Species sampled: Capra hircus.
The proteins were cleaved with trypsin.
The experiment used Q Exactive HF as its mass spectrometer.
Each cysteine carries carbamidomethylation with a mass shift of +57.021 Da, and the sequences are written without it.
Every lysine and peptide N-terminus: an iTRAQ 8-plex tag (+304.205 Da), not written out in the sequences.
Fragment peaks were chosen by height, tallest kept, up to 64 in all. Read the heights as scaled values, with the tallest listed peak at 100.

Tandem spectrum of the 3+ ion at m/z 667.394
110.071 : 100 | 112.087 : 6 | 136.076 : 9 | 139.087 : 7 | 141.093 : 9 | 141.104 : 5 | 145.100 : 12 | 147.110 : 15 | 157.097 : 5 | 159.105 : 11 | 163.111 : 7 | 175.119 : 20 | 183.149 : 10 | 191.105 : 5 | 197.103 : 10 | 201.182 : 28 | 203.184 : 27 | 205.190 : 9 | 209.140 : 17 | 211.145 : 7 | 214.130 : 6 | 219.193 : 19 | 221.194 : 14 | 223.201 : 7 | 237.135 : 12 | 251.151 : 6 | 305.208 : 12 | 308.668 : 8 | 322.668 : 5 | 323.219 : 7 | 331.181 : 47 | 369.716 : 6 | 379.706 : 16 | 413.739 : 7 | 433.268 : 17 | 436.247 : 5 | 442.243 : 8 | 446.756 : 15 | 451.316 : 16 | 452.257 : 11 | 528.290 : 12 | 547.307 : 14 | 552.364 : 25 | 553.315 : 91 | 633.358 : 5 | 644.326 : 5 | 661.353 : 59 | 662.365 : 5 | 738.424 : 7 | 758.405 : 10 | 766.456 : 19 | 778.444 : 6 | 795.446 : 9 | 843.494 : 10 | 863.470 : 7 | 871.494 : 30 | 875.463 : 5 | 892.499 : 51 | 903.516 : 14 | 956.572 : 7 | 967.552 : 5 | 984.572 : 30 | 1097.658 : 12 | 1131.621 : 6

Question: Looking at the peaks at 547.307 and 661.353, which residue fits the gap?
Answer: The spacing comes out at 114.046. That corresponds to asparagine (N), residue mass 114.043.

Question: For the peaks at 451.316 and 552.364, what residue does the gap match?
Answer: The observed gap, 101.048, agrees with the residue mass of threonine (T), 101.048.

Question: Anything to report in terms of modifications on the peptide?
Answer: No, none to report.

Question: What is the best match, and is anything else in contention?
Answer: {"QNNPLLIHVDTK": "99%"}

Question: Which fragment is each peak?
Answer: 451.316 -> y1, 552.364 -> y2, 766.456 -> y4, 903.516 -> y5, 452.257 -> y5^2, 433.268 -> b1, 547.307 -> b2, 661.353 -> b3, 758.405 -> b4, 871.494 -> b5, 984.572 -> b6, 1097.658 -> b7, 644.326 -> b3-NH3, 967.552 -> b6-NH3, 633.358 -> a3, 843.494 -> a5, 956.572 -> a6, 110.071 -> imm(H), 305.208 -> whole tag

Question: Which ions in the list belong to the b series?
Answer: b1, b2, b3, b4, b5, b6 and b7.

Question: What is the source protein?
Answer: Prolyl endopeptidase (PREP, A0A452F9B9), residues 683 to 694; number of other genes with the same peptide: 2.

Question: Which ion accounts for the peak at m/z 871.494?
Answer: The signal at m/z 871.494 is annotated b5: the first 5 residues (QNNPL), charge 1+.